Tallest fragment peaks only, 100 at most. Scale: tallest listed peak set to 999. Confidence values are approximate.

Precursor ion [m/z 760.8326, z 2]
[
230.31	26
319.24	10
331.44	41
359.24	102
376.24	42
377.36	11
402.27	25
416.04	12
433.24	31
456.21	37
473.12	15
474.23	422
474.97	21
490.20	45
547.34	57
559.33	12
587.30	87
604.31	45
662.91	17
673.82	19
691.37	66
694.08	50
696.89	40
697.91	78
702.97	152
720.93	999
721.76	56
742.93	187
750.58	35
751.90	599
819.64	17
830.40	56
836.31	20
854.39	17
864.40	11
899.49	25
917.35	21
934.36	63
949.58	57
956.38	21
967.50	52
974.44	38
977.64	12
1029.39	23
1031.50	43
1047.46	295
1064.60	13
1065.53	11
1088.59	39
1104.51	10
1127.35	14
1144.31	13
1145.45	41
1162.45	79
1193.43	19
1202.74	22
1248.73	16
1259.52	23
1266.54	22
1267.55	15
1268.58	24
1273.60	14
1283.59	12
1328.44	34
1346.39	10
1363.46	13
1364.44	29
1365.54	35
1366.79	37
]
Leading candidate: [+229.1629]-EDIY[+79.9663]SGGGGGGSR, probability 65% / [+229.1629]-EDIYS[+79.9663]GGGGGGSR, probability 30%
The fragments leave the site open.
Protein match: Heterogeneous nuclear ribonucleoprotein A0 (HNRNPA0, Q13151)
Protein positions: 177-189
Protein's organism: Homo sapiens
Observed mass: 1519.651 Da
Assigned peaks for the leading candidate: y3 at 319.24, b1 at 359.24, y4 at 376.24, y4 13C at 377.36, y5 at 433.24, b2-18 at 456.21, b2 at 474.23, y6 at 490.20, y7 at 547.34, b3 at 587.30, y8 at 604.31, y9 at 691.37, precursor-18^2 at 751.90, b4 at 830.40, b5-18 at 899.49, y10 at 934.36, b6-18 at 956.38, b6 at 974.44, y11-18 at 1029.39, b7 at 1031.50, y11 at 1047.46, b8 at 1088.59, y12 at 1162.45, b11 at 1259.52

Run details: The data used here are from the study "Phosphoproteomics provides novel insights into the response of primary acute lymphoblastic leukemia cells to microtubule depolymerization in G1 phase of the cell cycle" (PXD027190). The sample originates from Homo sapiens. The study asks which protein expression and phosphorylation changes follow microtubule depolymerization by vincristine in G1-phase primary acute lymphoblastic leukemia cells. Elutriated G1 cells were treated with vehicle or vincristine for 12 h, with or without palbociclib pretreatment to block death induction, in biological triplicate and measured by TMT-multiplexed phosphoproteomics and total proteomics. RIPA lysis, FASP trypsin/LysC digestion, TMT10-plex labelling, TiO2 and Fe-NTA phosphopeptide enrichment, basic pH RP fractionation into 18 super-fractions, nanoLC C18, Orbitrap Fusion Lumos SPS-MS3. Conditions of this sample: strain: ALL-5 primary acute lymphoblastic leukemia cells; material: cells (G1 phase, elutriated); health: acute lymphoblastic leukemia; medium: Iscove's Modified Dulbecco's Medium with supplements; extract: phosphopeptide enriched (TiO2 and Fe-NTA). Peptides were generated by digestion with trypsin. The data come from Orbitrap Fusion Lumos. Low-resolution MS/MS; allow 0.5 m/z on fragment masses.